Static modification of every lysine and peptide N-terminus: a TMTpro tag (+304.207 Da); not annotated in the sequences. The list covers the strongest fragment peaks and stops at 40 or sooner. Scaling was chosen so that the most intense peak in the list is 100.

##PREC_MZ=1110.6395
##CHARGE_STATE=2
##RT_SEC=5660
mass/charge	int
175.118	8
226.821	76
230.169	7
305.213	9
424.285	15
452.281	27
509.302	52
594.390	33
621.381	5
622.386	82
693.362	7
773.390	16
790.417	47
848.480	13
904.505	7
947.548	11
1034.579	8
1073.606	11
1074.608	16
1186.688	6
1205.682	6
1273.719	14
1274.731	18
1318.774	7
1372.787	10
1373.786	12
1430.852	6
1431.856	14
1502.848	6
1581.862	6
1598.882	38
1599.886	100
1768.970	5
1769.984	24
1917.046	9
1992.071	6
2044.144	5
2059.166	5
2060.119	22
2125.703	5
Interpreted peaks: [(175.118, "y1"), (305.213, "intact tag"), (424.285, "a1"), (452.281, "b1"), (509.302, "b2"), (594.390, "a3"), (622.386, "b3"), (693.362, "y7"), (773.390, "y8-NH3"), (790.417, "y8"), (848.480, "b5"), (947.548, "b6"), (1034.579, "b7"), (1073.606, "y11"), (1186.688, "y12"), (1273.719, "y13"), (1274.731, "y13+i"), (1372.787, "y14"), (1373.786, "y14+i"), (1430.852, "b11"), (1581.862, "y16-NH3"), (1598.882, "y16")]
Candidate peptides:
* FGLPEVSLGLIPGFGGTVR, 99%
Mods: only the fixed ones; Formula: C98[13C]7H167N23[15N]2O27; Theoretical neutral mass: 2219.2639 Da; Precursor mass error: +0.3 ppm; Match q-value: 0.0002; Protein: Uncharacterized protein (Bd1852, Q6MLZ9); Residues: 135-153; Taxon: Bdellovibrio bacteriovorus

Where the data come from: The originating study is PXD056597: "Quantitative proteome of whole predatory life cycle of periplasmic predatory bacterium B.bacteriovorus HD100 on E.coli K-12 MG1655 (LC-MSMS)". Sample from Bdellovibrio bacteriovorus HD100. The study measures the proteome of the predatory bacterium Bdellovibrio bacteriovorus HD100 across its whole predatory life cycle on Escherichia coli K-12 MG1655 prey, sampling from 15 min to 7 h after mixing, plus attack-phase predator and prey-only controls. Each biological replicate (five in total) was TMTpro 18-plex labelled with a pooled reference, then fractionated at high pH before LC-MS/MS. Sample conditions: strain: HD100 and K-12 MG1655; material: cell pellet; genotype: wild type; medium: Ca/HEPES buffer. Cleavage enzyme: trypsin. For these measurements the instrument was Orbitrap Fusion Lumos.